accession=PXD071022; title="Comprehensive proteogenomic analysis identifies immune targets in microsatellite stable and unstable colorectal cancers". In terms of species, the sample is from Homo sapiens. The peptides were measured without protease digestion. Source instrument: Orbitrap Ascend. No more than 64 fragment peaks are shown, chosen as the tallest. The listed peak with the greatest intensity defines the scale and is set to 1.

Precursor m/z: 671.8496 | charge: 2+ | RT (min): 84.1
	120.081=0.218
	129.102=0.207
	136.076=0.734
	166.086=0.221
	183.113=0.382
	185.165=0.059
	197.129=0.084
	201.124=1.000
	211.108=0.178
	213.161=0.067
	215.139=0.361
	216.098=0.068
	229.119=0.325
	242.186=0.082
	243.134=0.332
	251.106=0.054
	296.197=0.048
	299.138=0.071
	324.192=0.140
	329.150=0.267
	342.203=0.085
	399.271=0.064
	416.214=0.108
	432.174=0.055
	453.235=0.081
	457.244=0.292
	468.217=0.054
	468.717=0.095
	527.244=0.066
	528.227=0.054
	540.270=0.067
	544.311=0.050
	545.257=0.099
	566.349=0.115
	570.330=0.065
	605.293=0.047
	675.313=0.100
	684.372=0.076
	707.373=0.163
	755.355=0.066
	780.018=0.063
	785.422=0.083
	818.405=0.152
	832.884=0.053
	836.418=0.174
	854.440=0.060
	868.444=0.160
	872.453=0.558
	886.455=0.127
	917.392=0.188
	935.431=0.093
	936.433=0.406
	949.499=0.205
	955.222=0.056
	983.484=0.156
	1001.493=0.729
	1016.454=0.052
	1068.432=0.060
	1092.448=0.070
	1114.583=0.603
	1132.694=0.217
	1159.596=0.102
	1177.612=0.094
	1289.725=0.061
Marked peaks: immonium F (120.081) | immonium Y (136.076) | y1 (166.086) | int VI-CO (185.165) | a2 (201.124) | b2-H2O (211.108) | int VI (213.161) | int IE-CO (215.139) | int TN (216.098) | b2 (229.119) | int LK (242.186) | int IE (243.134) | b3-H2O (324.192) | y2 (329.150) | b3 (342.203) | int STNL (416.214) | int ESTN (432.174) | b4-H2O (453.235) | y3 (457.244) | b5-H2O (540.270) | y4 (570.330) | y5 (684.372) | b7-H2O (755.355) | y6 (785.422) | y7-H2O (854.440) | b8-H2O (868.444) | y7 (872.453) | b8 (886.455) | y8-H2O (983.484) | y8 (1001.493) | y9 (1114.583) | b10-H2O (1159.596) | b10 (1177.612)
What it could be:
#1 EVIESTNLKYF (high)
Mods: none
Explained intensity: 68%
Observed mass: 1341.685 Da
Residues whose order the peaks leave open: E1-V2